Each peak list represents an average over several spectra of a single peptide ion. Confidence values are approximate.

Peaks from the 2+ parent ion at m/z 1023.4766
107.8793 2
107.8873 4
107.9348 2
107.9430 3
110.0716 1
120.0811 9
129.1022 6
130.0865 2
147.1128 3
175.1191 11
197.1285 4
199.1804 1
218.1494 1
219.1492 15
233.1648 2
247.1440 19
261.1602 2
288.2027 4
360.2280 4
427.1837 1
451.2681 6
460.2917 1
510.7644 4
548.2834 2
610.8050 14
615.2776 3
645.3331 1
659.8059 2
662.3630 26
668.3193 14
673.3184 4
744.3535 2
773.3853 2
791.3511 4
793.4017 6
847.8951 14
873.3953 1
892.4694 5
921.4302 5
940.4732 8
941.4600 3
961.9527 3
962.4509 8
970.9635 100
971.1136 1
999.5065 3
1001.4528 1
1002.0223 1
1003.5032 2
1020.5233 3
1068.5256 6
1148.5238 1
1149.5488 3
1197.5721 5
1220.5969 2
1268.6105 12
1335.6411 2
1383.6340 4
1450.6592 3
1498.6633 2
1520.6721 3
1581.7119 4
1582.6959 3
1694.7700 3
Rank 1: VFIM(cam)DDAEQFMPNYLR
Reliability: firm
Chemical formula: C92H136N22O27S2
Monoisotopic mass: 2044.9387 Da
Explained intensity: 34%
Protein match: Chaperone protein HtpG (htpG, P0A6Z3)
Taxon: Escherichia coli
Order taken from the database: V1-F2, P12-N13
Matched peaks:
107.8793 2 unknown
107.8873 4 unknown
107.9348 2 unknown
107.9430 3 unknown
110.0716 1 unknown
120.0811 9 immonium F
129.1022 6 unknown
130.0865 2 unknown
147.1128 3 unknown
175.1191 11 y1
197.1285 4 unknown
199.1804 1 unknown
218.1494 1 unknown
219.1492 15 a2
233.1648 2 unknown
247.1440 19 b2
261.1602 2 unknown
288.2027 4 y2
360.2280 4 b3
427.1837 1 unknown
451.2681 6 y3
460.2917 1 unknown
510.7644 4 unknown
548.2834 2 unknown
610.8050 14 unknown
615.2776 3 unknown
645.3331 1 y5-17
659.8059 2 unknown
662.3630 26 y5
668.3193 14 unknown
673.3184 4 unknown
744.3535 2 unknown
773.3853 2 unknown
791.3511 4 unknown
793.4017 6 y6
847.8951 14 unknown
873.3953 1 unknown
892.4694 5 unknown
921.4302 5 unknown
940.4732 8 y7
941.4600 3 unknown
961.9527 3 unknown
962.4509 8 unknown
970.9635 100 unknown
971.1136 1 unknown
999.5065 3 unknown
1001.4528 1 unknown
1002.0223 1 unknown
1003.5032 2 unknown
1020.5233 3 unknown
1068.5256 6 y8
1148.5238 1 unknown
1149.5488 3 unknown
1197.5721 5 y9
1220.5969 2 unknown
1268.6105 12 y10
1335.6411 2 unknown
1383.6340 4 y11
1450.6592 3 unknown
1498.6633 2 y12
1520.6721 3 unknown
1581.7119 4 unknown
1582.6959 3 unknown
1694.7700 3 unknown

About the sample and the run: The material is from Escherichia coli. Fragmentation type: HCD.